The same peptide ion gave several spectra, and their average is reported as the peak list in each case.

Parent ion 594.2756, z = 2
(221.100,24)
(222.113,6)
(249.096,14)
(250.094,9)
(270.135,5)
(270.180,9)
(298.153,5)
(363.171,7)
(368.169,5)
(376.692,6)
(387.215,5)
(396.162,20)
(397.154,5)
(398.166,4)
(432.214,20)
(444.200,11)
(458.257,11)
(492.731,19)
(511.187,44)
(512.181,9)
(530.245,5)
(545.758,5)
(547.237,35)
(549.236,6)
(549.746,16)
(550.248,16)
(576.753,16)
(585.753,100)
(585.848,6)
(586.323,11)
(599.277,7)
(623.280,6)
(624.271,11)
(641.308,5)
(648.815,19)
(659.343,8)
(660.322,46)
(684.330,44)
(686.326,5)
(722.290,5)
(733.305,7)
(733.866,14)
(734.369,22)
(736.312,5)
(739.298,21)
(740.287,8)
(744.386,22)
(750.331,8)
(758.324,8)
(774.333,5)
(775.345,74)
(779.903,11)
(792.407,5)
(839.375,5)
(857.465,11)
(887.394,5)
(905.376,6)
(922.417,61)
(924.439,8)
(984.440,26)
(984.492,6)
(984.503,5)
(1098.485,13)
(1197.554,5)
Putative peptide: QHFDLDQER, confident, 99%
Formula: C50H74N16O18
Matched intensity: 50%
Stretches of unproven order: Q7-R9
Peak assignments:
* 249.096 = b2-NH3
* 396.162 = b3-NH3
* 432.214 = y3
* 511.187 = b4-NH3
* 512.181 = b4-NH3 iso1
* 530.245 = y8++
* 547.237 = y4
* 585.753 = prec-NH3++
* 623.280 = b5-H2O
* 624.271 = b5-NH3
* 641.308 = b5
* 660.322 = y5
* 739.298 = b6-NH3
* 758.324 = y6-NH3
* 775.345 = y6
* 905.376 = y7-NH3
* 922.417 = y7

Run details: Sample source (organism): Zea mays. The peptide ions were fragmented by CID.